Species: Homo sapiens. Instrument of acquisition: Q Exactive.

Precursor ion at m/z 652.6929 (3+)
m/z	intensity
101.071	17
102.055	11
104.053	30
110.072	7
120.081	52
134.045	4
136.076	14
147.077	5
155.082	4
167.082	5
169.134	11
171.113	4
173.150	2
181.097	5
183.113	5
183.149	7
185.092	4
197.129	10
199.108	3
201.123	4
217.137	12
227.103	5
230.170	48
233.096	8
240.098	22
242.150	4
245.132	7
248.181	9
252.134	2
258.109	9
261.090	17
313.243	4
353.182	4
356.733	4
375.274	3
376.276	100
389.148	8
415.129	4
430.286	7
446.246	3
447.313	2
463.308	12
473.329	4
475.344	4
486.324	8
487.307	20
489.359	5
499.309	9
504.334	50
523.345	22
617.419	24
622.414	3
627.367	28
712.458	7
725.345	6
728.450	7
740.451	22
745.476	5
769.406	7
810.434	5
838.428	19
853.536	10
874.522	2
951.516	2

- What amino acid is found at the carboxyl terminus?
  Lysine [K].

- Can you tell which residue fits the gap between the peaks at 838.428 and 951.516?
  Gap of 113.088 observed, consistent with residue mass 113.084 for leucine or isoleucine (L/I).

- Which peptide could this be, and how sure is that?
  [+229.1629]-SLS[+79.9663]QILMEQLQK[+229.1629] - 0.98

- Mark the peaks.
  101.071: imm Q | 102.055: imm E | 104.053: imm M | 217.137: internal-LM-28 | 230.170: cleaved tag | 233.096: internal-ME-28 | 240.098: internal-EQ-18 | 242.150: internal-QI | 245.132: internal-LM | 258.109: internal-EQ | 261.090: internal-ME | 376.276: y1 | 389.148: internal-MEQ | 430.286: b2 | 486.324: y2-18 | 487.307: y2-17 | 499.309: b3-98 | 504.334: y2 | 617.419: y3 | 627.367: b4-98 | 725.345: b4 | 728.450: y4-17 | 740.451: b5-98 | 745.476: y4 | 810.434: a5 | 838.428: b5 | 853.536: b6-98 | 874.522: y5 | 951.516: b6

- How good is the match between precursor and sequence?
  By calculation the m/z is 652.6929, which means an error of 0.0 ppm.